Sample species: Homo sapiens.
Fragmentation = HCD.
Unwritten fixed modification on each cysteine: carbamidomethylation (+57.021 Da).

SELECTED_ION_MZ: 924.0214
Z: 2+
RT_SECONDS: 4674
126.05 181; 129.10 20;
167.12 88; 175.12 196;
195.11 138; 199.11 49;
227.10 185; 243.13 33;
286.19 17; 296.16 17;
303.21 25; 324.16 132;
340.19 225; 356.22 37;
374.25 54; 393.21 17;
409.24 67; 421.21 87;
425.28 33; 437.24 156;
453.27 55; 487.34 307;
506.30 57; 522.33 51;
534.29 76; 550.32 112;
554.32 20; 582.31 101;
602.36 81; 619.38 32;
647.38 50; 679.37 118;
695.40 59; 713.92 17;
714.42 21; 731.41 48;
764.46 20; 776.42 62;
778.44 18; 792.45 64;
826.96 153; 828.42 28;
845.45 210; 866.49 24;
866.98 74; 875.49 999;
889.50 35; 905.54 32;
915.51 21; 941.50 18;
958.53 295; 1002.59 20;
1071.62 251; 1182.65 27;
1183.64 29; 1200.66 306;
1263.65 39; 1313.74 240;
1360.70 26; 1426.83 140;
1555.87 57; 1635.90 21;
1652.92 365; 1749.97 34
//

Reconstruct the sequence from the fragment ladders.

The precursor ion (m/z 924.0214, charge 2+) has a neutral mass of 1846.028 Da.

y series read C-terminus first; origin at water plus a proton (19.018):
y1 175.12: +156.10 = R
y2 303.21: +128.09 = K
y3 374.25: +71.04 = A
y4 487.34: +113.09 = L/I
y5 602.36: +115.02 = D
y6 731.41: +129.05 = E
y7 845.45: +114.04 = N
y8 958.53: +113.08 = L/I
y9 1071.62: +113.09 = L/I
y10 1200.66: +129.04 = E
y11 1313.74: +113.08 = L/I
y12 1426.83: +113.09 = L/I
y13 1555.87: +129.04 = E
y14 1652.92: +97.05 = P
y15 1749.97: +97.05 = P
What remains between the final y ion and the whole peptide (MH+)? 97.07 = P

b ladder as read from the N-terminus, with a proton (1.007) as the base:
b2 195.11: +194.10 = perhaps P + P
b4 421.21: +226.10 = a gap that may be E + P (this step gives no order)
b5 534.29: +113.08 = L/I
b6 647.38: +113.09 = L/I
b7 776.42: +129.04 = E
b8 889.50: +113.08 = L/I
b9 1002.59: +113.09 = L/I
b ion 1360.70: +358.11 = a gap (residues unknown)

Spectrum assigned to PPPELLEIINEDIAKR (calc. 1846.020 Da). The masses do not tell L from I, so that choice is not read from the ladders.

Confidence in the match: very strong
Peak assignments:
875.49  y15++
1652.92  y14
487.34  y4
1200.66  y10
958.53  y8
1071.62  y9
1313.74  y11
340.19  internal PEL
845.45  y7
175.12  y1
227.10  internal PE
437.24  internal PPEL
826.96  y14++
1426.83  y12
195.11  b2
324.16  internal PPE
679.37  internal PPELLE
550.32  internal PPELL
582.31  internal PELLE
167.12  a2
421.21  b4
602.36  y5
534.29  b5
866.98  y15-NH3++
776.42  b7
695.40  internal PELLEI
1555.87  y13
506.30  a5
453.27  internal PELL
374.25  y3
647.38  b6
199.11  internal PE-CO
731.41  y6
356.22  internal ELL
889.50  b8
1749.97  y15
243.13  internal EL
619.38  a6
1183.64  y10-NH3
828.42  y7-NH3
1182.65  y10-H2O
1360.70  b12
303.21  y2
866.49  y15-H2O++
915.51  precursor-NH3++
1635.90  y14-NH3
714.42  y12++ isotope
1002.59  b9
941.50  y8-NH3
778.44  y13++
713.92  y12++
286.19  y2-NH3
393.21  a4